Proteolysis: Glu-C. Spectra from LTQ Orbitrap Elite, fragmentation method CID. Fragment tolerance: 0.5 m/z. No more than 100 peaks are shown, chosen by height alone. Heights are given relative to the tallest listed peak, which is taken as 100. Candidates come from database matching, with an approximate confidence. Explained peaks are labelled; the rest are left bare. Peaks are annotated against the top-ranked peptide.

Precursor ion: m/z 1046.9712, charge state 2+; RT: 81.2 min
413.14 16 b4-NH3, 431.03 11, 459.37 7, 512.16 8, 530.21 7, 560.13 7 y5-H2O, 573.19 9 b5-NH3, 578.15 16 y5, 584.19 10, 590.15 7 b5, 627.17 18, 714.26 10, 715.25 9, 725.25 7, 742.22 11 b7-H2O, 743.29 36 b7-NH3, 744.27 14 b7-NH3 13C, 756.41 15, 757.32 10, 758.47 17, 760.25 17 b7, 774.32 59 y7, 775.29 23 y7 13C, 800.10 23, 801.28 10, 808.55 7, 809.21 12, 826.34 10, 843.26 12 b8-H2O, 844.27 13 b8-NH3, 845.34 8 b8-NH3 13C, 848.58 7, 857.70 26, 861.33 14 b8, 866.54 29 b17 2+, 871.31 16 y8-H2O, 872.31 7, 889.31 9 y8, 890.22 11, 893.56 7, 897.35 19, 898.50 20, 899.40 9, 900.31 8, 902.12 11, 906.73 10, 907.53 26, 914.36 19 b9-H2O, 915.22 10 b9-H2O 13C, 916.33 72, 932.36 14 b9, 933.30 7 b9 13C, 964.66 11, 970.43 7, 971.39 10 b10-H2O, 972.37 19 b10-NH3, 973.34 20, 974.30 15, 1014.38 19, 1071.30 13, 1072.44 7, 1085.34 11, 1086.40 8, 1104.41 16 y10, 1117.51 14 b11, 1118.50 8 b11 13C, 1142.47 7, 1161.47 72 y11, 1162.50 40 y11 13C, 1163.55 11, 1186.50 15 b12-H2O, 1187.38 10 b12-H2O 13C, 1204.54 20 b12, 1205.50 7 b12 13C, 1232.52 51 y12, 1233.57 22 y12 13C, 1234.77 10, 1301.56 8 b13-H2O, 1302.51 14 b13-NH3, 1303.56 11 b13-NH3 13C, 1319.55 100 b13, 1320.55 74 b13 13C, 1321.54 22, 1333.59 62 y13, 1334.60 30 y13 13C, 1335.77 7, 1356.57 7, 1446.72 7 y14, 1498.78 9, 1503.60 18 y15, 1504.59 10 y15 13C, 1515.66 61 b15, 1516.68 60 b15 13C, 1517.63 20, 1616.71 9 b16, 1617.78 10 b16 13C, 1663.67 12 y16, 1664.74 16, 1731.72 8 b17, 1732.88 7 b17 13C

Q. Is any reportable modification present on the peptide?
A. Yes. Modification entry: carbamidomethylation on C5.

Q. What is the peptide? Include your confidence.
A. SDNIC(cam)GLTAGKSDPVTDVDE
Match probability: 99%

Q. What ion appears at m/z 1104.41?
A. The signal at m/z 1104.41 is annotated y10: the last 10 residues (KSDPVTDVDE), charge 1+.

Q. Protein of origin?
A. Uncharacterized serine-rich protein C18E5.07 (SPBC18E5.07, O94497), residues 282 to 301.

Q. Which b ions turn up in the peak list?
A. b5, b7, b8, b9, b11, b12, b13, b15, b16 and b17.

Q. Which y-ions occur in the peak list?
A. y5, y7, y8, y10, y11, y12, y13, y14, y15 and y16.